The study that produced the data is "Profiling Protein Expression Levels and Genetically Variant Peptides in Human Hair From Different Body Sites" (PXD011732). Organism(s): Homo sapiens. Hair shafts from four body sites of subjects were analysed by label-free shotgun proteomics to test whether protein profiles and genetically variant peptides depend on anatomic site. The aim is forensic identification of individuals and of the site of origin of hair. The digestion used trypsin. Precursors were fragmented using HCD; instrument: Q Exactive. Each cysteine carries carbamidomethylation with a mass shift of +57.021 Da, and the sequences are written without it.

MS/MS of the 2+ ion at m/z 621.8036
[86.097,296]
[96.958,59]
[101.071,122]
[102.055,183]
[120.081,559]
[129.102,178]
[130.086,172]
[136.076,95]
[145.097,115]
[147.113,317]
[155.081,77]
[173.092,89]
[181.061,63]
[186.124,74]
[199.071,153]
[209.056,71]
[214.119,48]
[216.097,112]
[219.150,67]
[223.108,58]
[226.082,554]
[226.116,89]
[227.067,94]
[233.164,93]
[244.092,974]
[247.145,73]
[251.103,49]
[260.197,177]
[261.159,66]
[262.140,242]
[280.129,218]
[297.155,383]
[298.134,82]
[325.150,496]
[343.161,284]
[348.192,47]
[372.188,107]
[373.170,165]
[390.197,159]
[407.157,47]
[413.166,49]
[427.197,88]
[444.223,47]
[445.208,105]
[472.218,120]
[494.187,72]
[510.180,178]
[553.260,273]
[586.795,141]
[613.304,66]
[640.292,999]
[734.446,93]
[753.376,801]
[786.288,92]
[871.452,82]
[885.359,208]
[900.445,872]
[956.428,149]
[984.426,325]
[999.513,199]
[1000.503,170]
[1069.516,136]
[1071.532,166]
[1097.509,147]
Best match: ENVFLSYQDK (prob. 99%)
Mods: none
Chemical formula: C56H83N13O19
Theoretical neutral mass: 1241.5928 Da
Bond coverage: 8 of 9
Source protein: V-set and immunoglobulin domain-containing protein 8 (VSIG8, P0DPA2)
Position in protein: 74-83
Organism: Homo sapiens
Neutral mass: 1241.593 Da
Peak labels:
[86.097,296] <imm(L/I)>
[96.958,59] <none>
[101.071,122] <imm(Q)>
[102.055,183] <a1>
[120.081,559] <imm(F)>
[129.102,178] <y1-H2O>
[130.086,172] <y1-NH3>
[136.076,95] <imm(Y)>
[145.097,115] <none>
[147.113,317] <y1>
[155.081,77] <none>
[173.092,89] <none>
[181.061,63] <none>
[186.124,74] <NV-CO internal>
[199.071,153] <none>
[209.056,71] <none>
[214.119,48] <NV internal>
[216.097,112] <a2>
[219.150,67] <VF-CO internal>
[223.108,58] <SY-CO internal>
[226.082,554] <b2-H2O>
[226.116,89] <none>
[227.067,94] <b2-NH3>
[233.164,93] <FL-CO internal>
[244.092,974] <b2>
[247.145,73] <VF internal>
[251.103,49] <SY internal>
[260.197,177] <none>
[261.159,66] <FL internal>
[262.140,242] <y2>
[280.129,218] <none>
[297.155,383] <none>
[298.134,82] <none>
[325.150,496] <b3-H2O>
[343.161,284] <b3>
[348.192,47] <FLS internal>
[372.188,107] <y3-H2O>
[373.170,165] <y3-NH3>
[390.197,159] <y3>
[407.157,47] <YQD internal>
[413.166,49] <none>
[427.197,88] <none>
[444.223,47] <none>
[445.208,105] <none>
[472.218,120] <b4-H2O>
[494.187,72] <SYQD internal>
[510.180,178] <none>
[553.260,273] <y4>
[586.795,141] <none>
[613.304,66] <none>
[640.292,999] <y5>
[734.446,93] <none>
[753.376,801] <y6>
[786.288,92] <none>
[871.452,82] <none>
[885.359,208] <none>
[900.445,872] <y7>
[956.428,149] <none>
[984.426,325] <none>
[999.513,199] <y8>
[1000.503,170] <none>
[1069.516,136] <none>
[1071.532,166] <none>
[1097.509,147] <none>